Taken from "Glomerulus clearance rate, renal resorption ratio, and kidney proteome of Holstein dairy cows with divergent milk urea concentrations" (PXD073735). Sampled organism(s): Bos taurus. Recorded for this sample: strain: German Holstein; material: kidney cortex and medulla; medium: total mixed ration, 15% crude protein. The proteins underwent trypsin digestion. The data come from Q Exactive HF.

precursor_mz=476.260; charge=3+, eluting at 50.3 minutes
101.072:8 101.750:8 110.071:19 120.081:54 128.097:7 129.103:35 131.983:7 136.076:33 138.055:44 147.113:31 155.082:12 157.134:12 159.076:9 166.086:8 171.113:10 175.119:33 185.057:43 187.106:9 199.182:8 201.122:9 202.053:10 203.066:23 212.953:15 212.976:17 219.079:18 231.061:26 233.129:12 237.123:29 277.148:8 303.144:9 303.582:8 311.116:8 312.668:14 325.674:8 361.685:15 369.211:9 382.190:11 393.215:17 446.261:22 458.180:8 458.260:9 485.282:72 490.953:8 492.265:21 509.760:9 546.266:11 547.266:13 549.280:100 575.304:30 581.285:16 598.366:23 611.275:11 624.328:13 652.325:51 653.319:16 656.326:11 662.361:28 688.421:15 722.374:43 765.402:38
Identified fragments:
y1 +R: 175.119
y4 +GM[+15.9949]I: 492.265
y5 +G: 549.280
y6 +L: 662.361
b3 +LMH: 382.190
b5 +QA: 581.285
b6 +A: 652.325
b7 +L: 765.402
y5-CH4SO: 485.282
y6-CH4SO: 598.366
a6: 624.328
Q immonium: 101.072
H immonium: 110.071
Candidate: LMHQAALLGGM[+15.9949]IR
Posterior probability: 0.99
PTMs: oxidation on M11 | Formula: C61H107N19O16S2 | Calculated mass: 1425.7585 Da | Matched intensity: 35% | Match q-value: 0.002 | Source protein: Thioredoxin reductase 2, mitochondrial (TXNRD2, Q9N2I8) | Protein positions: 84-96 | Organism: Bos taurus | Neutral mass: 1425.758 Da | Order not shown by the fragments: L1-H3, Q4-A5, G10-I12